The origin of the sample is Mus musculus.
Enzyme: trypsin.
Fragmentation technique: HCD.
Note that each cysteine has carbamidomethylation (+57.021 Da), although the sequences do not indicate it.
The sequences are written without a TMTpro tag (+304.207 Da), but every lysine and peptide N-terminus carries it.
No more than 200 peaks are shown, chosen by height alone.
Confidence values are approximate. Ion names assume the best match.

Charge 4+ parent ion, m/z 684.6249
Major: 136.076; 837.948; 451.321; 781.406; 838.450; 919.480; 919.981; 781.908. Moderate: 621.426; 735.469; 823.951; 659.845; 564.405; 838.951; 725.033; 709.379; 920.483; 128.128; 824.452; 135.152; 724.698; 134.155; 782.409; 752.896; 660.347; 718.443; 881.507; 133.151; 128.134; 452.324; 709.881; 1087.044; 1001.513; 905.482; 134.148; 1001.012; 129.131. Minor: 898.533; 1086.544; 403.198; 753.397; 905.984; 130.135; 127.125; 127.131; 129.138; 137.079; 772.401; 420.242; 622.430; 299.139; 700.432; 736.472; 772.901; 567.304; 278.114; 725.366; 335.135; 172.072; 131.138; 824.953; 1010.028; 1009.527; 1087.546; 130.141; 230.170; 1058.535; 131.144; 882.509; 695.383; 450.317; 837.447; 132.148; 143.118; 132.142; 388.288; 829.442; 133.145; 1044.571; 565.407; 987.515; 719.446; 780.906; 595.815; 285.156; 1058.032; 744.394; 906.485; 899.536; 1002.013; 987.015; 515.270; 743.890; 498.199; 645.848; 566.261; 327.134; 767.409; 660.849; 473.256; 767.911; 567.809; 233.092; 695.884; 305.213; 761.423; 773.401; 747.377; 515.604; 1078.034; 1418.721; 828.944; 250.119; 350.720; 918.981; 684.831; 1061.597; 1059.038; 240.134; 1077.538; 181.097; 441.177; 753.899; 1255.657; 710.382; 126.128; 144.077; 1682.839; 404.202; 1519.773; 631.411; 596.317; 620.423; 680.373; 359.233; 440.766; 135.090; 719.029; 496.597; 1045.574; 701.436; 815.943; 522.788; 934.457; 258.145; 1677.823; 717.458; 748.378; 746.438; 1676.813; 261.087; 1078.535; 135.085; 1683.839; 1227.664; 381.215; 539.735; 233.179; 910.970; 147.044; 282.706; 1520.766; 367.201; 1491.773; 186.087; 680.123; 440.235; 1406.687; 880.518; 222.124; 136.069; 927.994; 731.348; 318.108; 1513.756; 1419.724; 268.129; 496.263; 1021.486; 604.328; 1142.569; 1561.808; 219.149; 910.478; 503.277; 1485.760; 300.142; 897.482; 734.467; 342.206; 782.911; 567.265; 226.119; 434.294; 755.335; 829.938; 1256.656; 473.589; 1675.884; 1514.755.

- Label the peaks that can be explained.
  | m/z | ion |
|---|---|
| 451.321 | y1 |
| 564.405 | y2 |
| 282.706 | y2²⁺ |
| 621.426 | y3 |
| 735.469 | y4 |
| 898.533 | y5 |
| 1061.597 | y6 |
| 420.242 | b1 |
| 761.423 | b4 |
| 381.215 | b4²⁺ |
| 503.277 | b6²⁺ |
| 567.304 | b7²⁺ |
| 595.815 | b8²⁺ |
| 659.845 | b9²⁺ |
| 709.379 | b10²⁺ |
| 752.896 | b11²⁺ |
| 1561.808 | b12 |
| 781.406 | b12²⁺ |
| 837.948 | b13²⁺ |
| 919.480 | b14²⁺ |
| 1001.012 | b15²⁺ |
| 1058.032 | b16²⁺ |
| 1086.544 | b17²⁺ |
| 434.294 | y1-NH3 |
| 717.458 | y4-H2O |
| 718.443 | y4-NH3 |
| 881.507 | y5-NH3 |
| 1044.571 | y6-NH3 |
| 522.788 | y6-NH3²⁺ |
| 744.394 | b4-NH3 |
| 743.890 | b11-H2O²⁺ |
| 772.401 | b12-H2O²⁺ |
| 828.944 | b13-H2O²⁺ |
| 829.442 | b13-NH3²⁺ |
| 910.478 | b14-H2O²⁺ |
| 1077.538 | b17-H2O²⁺ |
| 680.123 | precursor-H2O⁴⁺ |
| 680.373 | precursor-NH3⁴⁺ |
| 144.077 | NG-CO internal |
| 172.072 | NG internal |
| 186.087 | QG internal |
| 240.134 | SGL-H2O internal |
| 250.119 | YN-CO internal |
| 258.145 | SGL internal |
| 278.114 | YN internal |
| 285.156 | GQV internal |
| 299.139 | YY-CO internal |
| 327.134 | YY internal |
| 335.135 | YNG internal |
| 441.177 | YYN internal |
| 498.199 | YYNG internal |
| 136.076 | Y immonium |
| 305.213 | cleaved tag |
| 126.128 | reporter ion |
| 127.125 | reporter ion |
| 127.131 | reporter ion |
| 128.128 | reporter ion |
| 128.134 | reporter ion |
| 129.131 | reporter ion |
| 129.138 | reporter ion |
| 130.135 | reporter ion |
| 130.141 | reporter ion |
| 131.138 | reporter ion |
| 131.144 | reporter ion |
| 132.142 | reporter ion |
| 132.148 | reporter ion |
| 133.145 | reporter ion |
| 133.151 | reporter ion |
| 134.148 | reporter ion |
| 134.155 | reporter ion |
| 135.152 | reporter ion |
| 137.079 | Y immonium iso1 |
| 300.142 | YY-CO internal iso1 |
| 452.324 | y1 iso1 |
| 565.407 | y2 iso1 |
| 567.809 | b7²⁺ iso1 |
| 596.317 | b8²⁺ iso1 |
| 622.430 | y3 iso1 |
| 660.347 | b9²⁺ iso1 |
| 660.849 | b9²⁺ iso2 |
| 709.881 | b10²⁺ iso1 |
| 710.382 | b10²⁺ iso2 |
| 719.446 | y4-NH3 iso1 |
| 736.472 | y4 iso1 |
| 753.397 | b11²⁺ iso1 |
| 753.899 | b11²⁺ iso2 |
| 772.901 | b12-H2O²⁺ iso1 |
| 773.401 | b12-H2O²⁺ iso2 |
| 781.908 | b12²⁺ iso1 |
| 782.409 | b12²⁺ iso2 |
| 782.911 | b12²⁺ iso3 |
| 829.938 | b13-NH3²⁺ iso1 |
| 838.450 | b13²⁺ iso1 |
| 838.951 | b13²⁺ iso2 |
| 882.509 | y5-NH3 iso1 |
| 899.536 | y5 iso1 |
| 919.981 | b14²⁺ iso1 |
| 920.483 | b14²⁺ iso2 |
| 1001.513 | b15²⁺ iso1 |
| 1002.013 | b15²⁺ iso2 |
| 1045.574 | y6-NH3 iso1 |
| 1058.535 | b16²⁺ iso1 |
| 1059.038 | b16²⁺ iso2 |
| 1078.034 | b17-H2O²⁺ iso1 |
| 1078.535 | b17-H2O²⁺ iso2 |
| 1087.044 | b17²⁺ iso1 |
| 1087.546 | b17²⁺ iso2 |

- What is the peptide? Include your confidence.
  DQGRPFQGQVSGLYYNGLK, probability 99%

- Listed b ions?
  b1, b4, b6, b7, b8, b9, b10, b11, b12, b13, b14, b15, b16 and b17.

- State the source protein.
  Neurexin-2 (Nrxn2, E9Q7X7), residues 1301 to 1319; number of other genes with the same peptide: 1.

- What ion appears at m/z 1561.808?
  m/z 1561.808 represents b12, namely the first 12 residues (DQGRPFQGQVSG), charge 1+.